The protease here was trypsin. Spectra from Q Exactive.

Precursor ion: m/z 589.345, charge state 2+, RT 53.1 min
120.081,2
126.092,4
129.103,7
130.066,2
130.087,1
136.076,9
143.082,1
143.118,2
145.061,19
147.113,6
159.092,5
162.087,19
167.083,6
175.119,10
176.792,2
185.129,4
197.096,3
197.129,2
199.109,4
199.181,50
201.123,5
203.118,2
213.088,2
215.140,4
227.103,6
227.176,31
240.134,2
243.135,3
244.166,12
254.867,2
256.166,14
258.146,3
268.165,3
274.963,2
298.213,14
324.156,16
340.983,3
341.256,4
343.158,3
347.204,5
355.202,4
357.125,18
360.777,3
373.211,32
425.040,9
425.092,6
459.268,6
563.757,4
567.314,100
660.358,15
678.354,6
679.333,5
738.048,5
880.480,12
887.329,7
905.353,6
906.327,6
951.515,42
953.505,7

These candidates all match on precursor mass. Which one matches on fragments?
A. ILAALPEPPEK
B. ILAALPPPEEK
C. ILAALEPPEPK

C, namely ILAALEPPEPK.

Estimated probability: 99%
Ion assignments: y1 at 147.113; y2 at 244.166; y3 at 373.211; y5 at 567.314; y8 at 880.480; y9 at 951.515; b2 at 227.176; b3 at 298.213; y1-H2O at 129.103; y1-NH3 at 130.087; y3-H2O at 355.202; y6-H2O at 678.354; y6-NH3 at 679.333; a2 at 199.181; internal-AA at 143.082; internal-LA at 185.129; internal-EP-CO at 199.109; internal-LE-CO at 215.140; internal-EP at 227.103; internal-LE at 243.135; internal-LAA at 256.166; internal-EPP at 324.156